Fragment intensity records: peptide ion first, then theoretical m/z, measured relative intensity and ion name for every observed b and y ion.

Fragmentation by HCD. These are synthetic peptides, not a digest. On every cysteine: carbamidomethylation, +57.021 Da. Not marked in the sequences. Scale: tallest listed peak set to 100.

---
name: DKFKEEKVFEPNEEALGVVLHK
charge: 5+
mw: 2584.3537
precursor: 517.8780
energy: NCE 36
mzs: [652.414,496.324,284.172,640.830,397.256,326.711,459.906,383.253,765.498,746.378,147.113,595.393,244.129,418.771,810.899,248.666,391.198,875.420,540.935,836.535,689.356,576.308,497.921,435.910,910.939,519.293,298.200,502.774,547.814,777.378,453.240,427.556,1004.541,583.949,648.335,604.835,1280.652,905.473,965.578,324.671,384.541,1151.602,1151.609,389.193,255.838]
intensities: [100,63,57,41,38,22,19,19,18,17,16,16,15,13,13,12,11,11,11,10,9,8,7,7,7,7,6,6,5,5,5,5,4,4,3,3,3,3,2,1,1,1,1,1,1]
ann: ["y(6)","y(4)","y(2)","b(10)^2","y(3)","y(6)^2","b(11)^3","y(7)^2","y(7)","b(12)^2","y(1)","y(5)","b(2)","y(8)^2","b(13)^2","y(4)^2","b(3)","b(14)^2","b(13)^3","y(8)","b(11)^2","b(9)^2","b(12)^3","y(12)^3","b(15)^2","b(4)","y(5)^2","b(8)^2","y(10)^2","b(6)","b(7)^2","b(10)^3","b(8)","b(14)^3","b(5)","y(11)^2","b(10)","b(7)","y(9)","b(5)^2","b(9)^3","b(20)^2","b(9)","b(6)^2","y(7)^3"]

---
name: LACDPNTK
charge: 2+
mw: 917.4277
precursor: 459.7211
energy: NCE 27
mzs: [734.314,459.256,805.351,185.128,367.661,574.283,403.179,345.159,147.113,248.160]
intensities: [100,66,51,44,29,18,9,6,5,4]
ann: ["y(6)","y(4)","y(7)","b(2)","y(6)^2","y(5)","y(7)^2","b(3)","y(1)","y(2)"]

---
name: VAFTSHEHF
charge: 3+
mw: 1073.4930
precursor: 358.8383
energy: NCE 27
mzs: [757.326,656.279,452.701,303.145,379.167,488.220,569.247,166.086,432.188,171.113,328.643,285.127,904.395]
intensities: [100,64,51,42,41,33,24,20,18,16,14,10,5]
ann: ["y(6)","y(5)","y(7)^2","y(2)","y(6)^2","y(8)^2","y(4)","y(1)","y(3)","b(2)","y(5)^2","y(4)^2","y(7)"]

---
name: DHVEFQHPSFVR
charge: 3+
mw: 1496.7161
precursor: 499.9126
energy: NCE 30
mzs: [605.341,253.093,623.322,303.174,756.331,573.788,508.288,742.399,352.162,371.703,509.267,628.273,481.204,447.199,175.119,421.256,893.390,1017.526,870.458,435.733,274.187,612.775]
intensities: [100,51,37,32,22,18,17,15,14,12,11,10,10,8,6,5,4,3,3,2,1,1]
ann: ["y(5)","b(2)","y(10)^2","y(5)^2","b(6)","y(9)^2","y(4)","y(6)","b(3)","y(6)^2","y(8)^2","b(5)","b(4)","b(7)^2","y(1)","y(3)","b(7)","y(8)","y(7)","y(7)^2","y(2)","b(10)^2"]

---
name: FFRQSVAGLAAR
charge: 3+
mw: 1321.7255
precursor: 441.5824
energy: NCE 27
mzs: [558.336,487.299,317.193,666.336,765.404,430.277,588.336,514.802,175.119,333.672,893.463,246.156,215.642,579.304,836.441,451.245,279.672,657.404,383.206,290.156,244.153,295.144,418.724,447.235,744.436,226.126,159.100,1006.547,503.777,872.495,329.206]
intensities: [100,83,41,25,16,15,14,12,9,8,8,7,6,4,4,4,4,3,2,2,1,1,1,1,1,1,1,1,1,1,1]
ann: ["y(6)","y(5)","y(3)","b(5)","b(6)","y(4)","y(11)^2","y(10)^2","y(1)","b(5)^2","b(8)","y(2)","y(4)^2","b(4)","b(7)","b(3)","y(6)^2","y(7)","b(6)^2","b(4)^2","y(5)^2","b(2)","b(7)^2","b(8)^2","y(8)","b(3)^2","y(3)^2","b(9)","b(9)^2","y(9)","y(7)^2"]

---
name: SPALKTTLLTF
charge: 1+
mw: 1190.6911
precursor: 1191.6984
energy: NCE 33
mzs: [256.129,369.213,497.308,598.356,185.092,925.572,812.488,699.404]
intensities: [100,41,24,24,23,19,19,14]
ann: ["b(3)","b(4)","b(5)","b(6)","b(2)","b(9)","b(8)","b(7)"]

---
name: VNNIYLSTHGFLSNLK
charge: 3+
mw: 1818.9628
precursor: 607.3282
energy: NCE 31
mzs: [690.370,214.119,803.933,804.425,608.838,778.446,552.296,328.162,746.912,860.954,1103.584,147.113,1016.552,915.505,458.256,1216.668,461.272,1379.732,260.197,508.780,721.424,374.240,574.356,441.246]
intensities: [100,40,37,35,33,28,28,27,23,23,23,21,19,18,14,13,12,9,9,7,3,3,2,2]
ann: ["y(12)^2","b(2)","y(14)^2","b(7)","y(11)^2","y(7)","y(10)^2","b(3)","y(13)^2","y(15)^2","y(10)","y(1)","y(9)","y(8)","y(8)^2","y(11)","y(4)","y(12)","y(2)","y(9)^2","y(6)","y(3)","y(5)","b(4)"]

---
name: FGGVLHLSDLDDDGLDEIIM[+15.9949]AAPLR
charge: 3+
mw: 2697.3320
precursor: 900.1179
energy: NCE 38
mzs: [385.256,175.119,527.330,456.293,787.449,611.330,674.365,900.534,926.473,1441.659,1039.557,1154.584,205.097,1144.603,262.119,811.446,1269.611,361.187,1384.638]
intensities: [100,82,72,57,39,38,33,33,25,18,15,14,14,13,8,6,5,5,5]
ann: ["y(3)","y(1)","y(5)","y(4)","y(7)","b(6)","y(6)","y(8)","b(9)","b(14)","b(10)","b(11)","b(2)","y(10)","b(3)","b(8)","b(12)","b(4)","b(13)"]

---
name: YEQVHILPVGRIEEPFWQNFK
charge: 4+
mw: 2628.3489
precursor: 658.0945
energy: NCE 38
mzs: [657.299,294.181,873.952,408.224,147.113,421.172,722.362,770.383,293.113,329.153,536.283,930.494,520.240,966.483,832.444,883.467,775.891,987.036,385.695,646.859,825.425,869.430,1746.896,1055.565,767.922,703.401,704.046,1095.526,483.745,555.298,548.267,1224.568]
intensities: [100,82,74,66,61,56,53,46,39,38,36,29,26,26,20,15,14,12,9,9,9,7,7,6,6,5,5,5,5,5,4,4]
ann: ["b(5)","y(2)","y(14)^2","y(3)","y(1)","b(3)","y(5)","b(6)","b(2)","b(5)^2","y(4)","y(15)^2","b(4)","y(7)","b(14)^2","b(7)","y(12)^2","y(16)^2","b(6)^2","b(11)^2","y(13)^2","y(6)","y(14)","y(17)^2","b(13)^2","b(12)^2","y(17)^3","y(8)","y(7)^2","b(14)^3","y(8)^2","y(9)"]

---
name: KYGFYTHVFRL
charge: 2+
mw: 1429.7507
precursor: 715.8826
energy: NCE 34
mzs: [1139.600,935.510,772.446,1302.663,671.399,534.340,435.271,570.303,468.259,292.166,651.835,449.216,1082.578,288.203,336.203,349.187,386.727,541.793,650.335,496.255,132.102,996.494,897.425,760.366,498.751]
intensities: [100,58,58,54,45,30,29,24,23,23,21,20,16,13,11,10,8,8,7,7,4,4,3,3,2]
ann: ["y(9)","y(7)","y(6)","y(10)","y(5)","y(4)","y(3)","y(9)^2","y(7)^2","b(2)","y(10)^2","b(7)^2","y(8)","y(2)","y(5)^2","b(3)","y(6)^2","y(8)^2","b(10)^2","b(4)","y(1)","b(8)","b(7)","b(6)","b(8)^2"]

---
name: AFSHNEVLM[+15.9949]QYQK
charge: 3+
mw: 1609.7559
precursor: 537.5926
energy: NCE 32
mzs: [686.289,785.358,713.329,826.413,438.235,566.293,898.442,147.113,696.832,557.247,343.648,275.171,219.113,1168.567,443.204,306.145,653.316,357.168,413.710,925.481,770.367,1045.477,1173.536,1054.524,523.242]
intensities: [100,75,73,55,26,25,23,20,20,14,12,12,11,11,9,8,8,7,7,7,6,3,3,3,3]
ann: ["b(6)","b(7)","y(5)","y(6)","y(3)","y(4)","b(8)","y(1)","y(11)^2","b(5)","b(6)^2","y(2)","b(2)","y(9)","b(4)","b(3)","y(10)^2","y(5)^2","y(6)^2","y(7)","y(12)^2","b(9)","b(10)","y(8)","b(9)^2"]

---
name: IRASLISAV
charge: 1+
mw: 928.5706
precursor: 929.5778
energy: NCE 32
mzs: [812.499,654.430,270.192,741.462,341.230,541.346,428.262,816.494,276.155,189.123]
intensities: [100,66,64,57,40,40,27,20,15,10]
ann: ["b(8)","b(6)","b(2)","b(7)","b(3)","b(5)","b(4)","y(8)","y(3)","y(2)"]

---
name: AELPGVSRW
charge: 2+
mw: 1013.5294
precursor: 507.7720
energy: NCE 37
mzs: [701.373,201.087,604.320,351.190,448.230,547.299,814.457,361.198,314.171,205.097,407.732]
intensities: [100,51,45,42,8,8,8,3,2,2,1]
ann: ["y(6)","b(2)","y(5)","y(6)^2","y(3)","y(4)","y(7)","y(2)","b(3)","y(1)","y(7)^2"]

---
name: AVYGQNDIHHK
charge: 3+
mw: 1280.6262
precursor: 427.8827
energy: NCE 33
mzs: [284.172,421.231,763.385,474.736,171.113,948.465,534.315,556.268,649.342,147.113,382.196,446.225,891.443,267.661,334.176]
intensities: [100,74,71,60,54,52,36,36,29,29,8,7,7,4,1]
ann: ["y(2)","y(3)","y(6)","y(8)^2","b(2)","y(8)","y(4)","y(9)^2","y(5)","y(1)","y(6)^2","y(7)^2","y(7)","y(4)^2","b(3)"]